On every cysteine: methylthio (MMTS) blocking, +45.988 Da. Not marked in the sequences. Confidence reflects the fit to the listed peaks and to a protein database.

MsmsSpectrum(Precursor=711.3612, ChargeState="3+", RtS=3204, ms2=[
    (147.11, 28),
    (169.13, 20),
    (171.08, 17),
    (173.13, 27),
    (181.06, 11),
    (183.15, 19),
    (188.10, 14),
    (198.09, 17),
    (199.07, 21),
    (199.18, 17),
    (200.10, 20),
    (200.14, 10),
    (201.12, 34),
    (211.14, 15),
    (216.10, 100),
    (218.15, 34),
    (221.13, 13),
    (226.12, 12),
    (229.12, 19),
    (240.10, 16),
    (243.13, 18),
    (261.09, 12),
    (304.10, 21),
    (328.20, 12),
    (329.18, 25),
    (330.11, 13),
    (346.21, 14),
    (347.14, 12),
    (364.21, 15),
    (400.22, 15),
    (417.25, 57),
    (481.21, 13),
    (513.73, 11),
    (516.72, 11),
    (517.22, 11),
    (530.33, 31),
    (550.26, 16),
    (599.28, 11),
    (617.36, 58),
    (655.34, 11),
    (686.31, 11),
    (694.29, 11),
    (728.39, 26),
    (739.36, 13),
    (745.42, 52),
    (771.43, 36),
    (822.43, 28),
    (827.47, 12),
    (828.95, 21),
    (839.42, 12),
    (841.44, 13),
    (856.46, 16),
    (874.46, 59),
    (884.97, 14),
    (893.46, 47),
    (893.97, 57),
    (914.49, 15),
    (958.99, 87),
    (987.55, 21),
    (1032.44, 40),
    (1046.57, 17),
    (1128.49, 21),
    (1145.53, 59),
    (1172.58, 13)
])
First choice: TNMEDDRVALLEQSLAQAK
Confidence: 99%
Modified residues: none
Molecular formula: C88H150N26O33S
Calculated mass: 2131.0579 Da
Mass error: +1.8 ppm
Protein match: Eukaryotic translation initiation factor 5B isoform X3 (LOC103506877, A0A3Q0IMY2)
Species: Diaphorina citri
Peaks accounted for: y1 147.11; y2 218.15; y3 346.21; y4 417.25; y5 530.33; y6 617.36; y7 745.42; y8 874.46; y9 987.55; y14++ 771.43; y15++ 828.95; y16++ 893.46; y17++ 958.99; b2 216.10; b3 347.14; b8++ 481.21; b9 1032.44; b9++ 516.72; b10 1145.53; y2-H2O 200.14; y2-NH3 201.12; y3-H2O 328.20; y3-NH3 329.18; y4-NH3 400.22; y7-NH3 728.39; y7-H2O++ 364.21; y8-H2O 856.46; y16-NH3++ 884.97; b2-H2O 198.09; b2-NH3 199.07; b3-NH3 330.11; b10-NH3 1128.49; a2 188.10; int AQ 200.10; int LE 243.13; int ME 261.09; b9++ isotope 517.22; y16++ isotope 893.97

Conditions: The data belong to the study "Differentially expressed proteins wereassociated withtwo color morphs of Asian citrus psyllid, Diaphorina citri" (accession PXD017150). Sample: Diaphorina citri. Digestion protease: trypsin. The instrument was Q Exactive.